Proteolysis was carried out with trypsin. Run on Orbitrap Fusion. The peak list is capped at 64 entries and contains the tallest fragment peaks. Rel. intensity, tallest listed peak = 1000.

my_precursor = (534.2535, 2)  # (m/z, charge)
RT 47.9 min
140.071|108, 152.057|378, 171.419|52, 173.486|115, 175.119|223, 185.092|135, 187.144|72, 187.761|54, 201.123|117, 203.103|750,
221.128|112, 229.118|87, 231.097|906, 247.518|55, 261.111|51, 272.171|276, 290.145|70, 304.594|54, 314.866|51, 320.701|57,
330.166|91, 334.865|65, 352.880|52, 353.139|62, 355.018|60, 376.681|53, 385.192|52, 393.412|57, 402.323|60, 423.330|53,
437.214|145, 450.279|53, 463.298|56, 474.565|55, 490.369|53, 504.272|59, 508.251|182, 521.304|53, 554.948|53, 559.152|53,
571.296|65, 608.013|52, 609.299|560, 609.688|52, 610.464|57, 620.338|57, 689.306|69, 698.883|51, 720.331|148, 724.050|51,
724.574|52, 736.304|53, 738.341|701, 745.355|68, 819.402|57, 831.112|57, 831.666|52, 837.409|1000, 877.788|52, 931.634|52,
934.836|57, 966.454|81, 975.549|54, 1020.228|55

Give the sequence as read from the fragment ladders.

The precursor has m/z 534.2535 and charge 2+, which gives a neutral mass of 1066.492 Da.

From a start of water plus a proton (19.018), the y ions read from the C-terminal end:
y1 175.119: +156.101 = R
y2 290.145: +115.026 = D
y3 437.214: +147.069 = F
y4 508.251: +71.037 = A
y5 609.299: +101.048 = T
y6 738.341: +129.042 = E
y7 837.409: +99.068 = V
y8 966.454: +129.045 = E
MH+ exceeds the last y ion by 101.05, corresponding to T

The b series is read from the N-terminus and starts from a proton (1.007):
b2 231.097: +230.090 = a gap (could be E + T, or M + V, in either order)
b3 330.166: +99.069 = V

Result: TEVETAFDR, 1066.493 Da (calculated).

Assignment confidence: 99%
Peak labels:
* 175.12 = y1+
* 201.12 = int. EV-CO
* 203.10 = a2+
* 229.12 = int. EV
* 231.10 = b2+
* 290.15 = y2+
* 330.17 = b3+
* 437.21 = y3+
* 508.25 = y4+
* 609.30 = y5+
* 720.33 = y6-H2O+
* 738.34 = y6+
* 819.40 = y7-H2O+
* 837.41 = y7+
* 966.45 = y8+